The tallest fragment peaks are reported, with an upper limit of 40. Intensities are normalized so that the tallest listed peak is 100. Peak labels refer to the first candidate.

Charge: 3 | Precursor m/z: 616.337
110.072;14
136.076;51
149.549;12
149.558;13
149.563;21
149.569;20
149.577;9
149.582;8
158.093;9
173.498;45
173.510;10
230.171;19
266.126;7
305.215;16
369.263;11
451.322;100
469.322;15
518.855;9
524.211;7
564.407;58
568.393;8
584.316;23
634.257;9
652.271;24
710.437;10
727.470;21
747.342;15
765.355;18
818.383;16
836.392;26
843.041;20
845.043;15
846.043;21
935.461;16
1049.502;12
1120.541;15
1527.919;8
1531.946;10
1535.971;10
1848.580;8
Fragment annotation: 110.072 (H immonium) | 136.076 (Y immonium) | 266.126 (int(QH)) | 305.215 (tag ion) | 451.322 (y1) | 524.211 (b4) | 564.407 (y2) | 634.257 (b5-18) | 652.271 (b5) | 710.437 (y3-17) | 727.470 (y3) | 747.342 (b6-18) | 765.355 (b6) | 818.383 (b7-18) | 836.392 (b7) | 935.461 (b8) | 1049.502 (b9) | 1120.541 (b10)
Peptide call: EEQHQLAVNAYLK(+304.21)
Assignment confidence: 99%
Alternative assignments: nothing close
PTMs: a TMTpro tag on K13
Intensity explained: 57%
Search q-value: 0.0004
From protein: Eukaryotic translation initiation factor 3 subunit A (Eif3a, P23116)
Taxon: Mus musculus
Observed mass: 1845.989 Da

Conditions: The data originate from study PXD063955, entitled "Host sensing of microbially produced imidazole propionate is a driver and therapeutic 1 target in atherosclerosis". Species of origin: Mus musculus. Proteins were subjected to digestion with trypsin. Tandem mass spectra were obtained on Orbitrap Fusion by means of HCD fragmentation.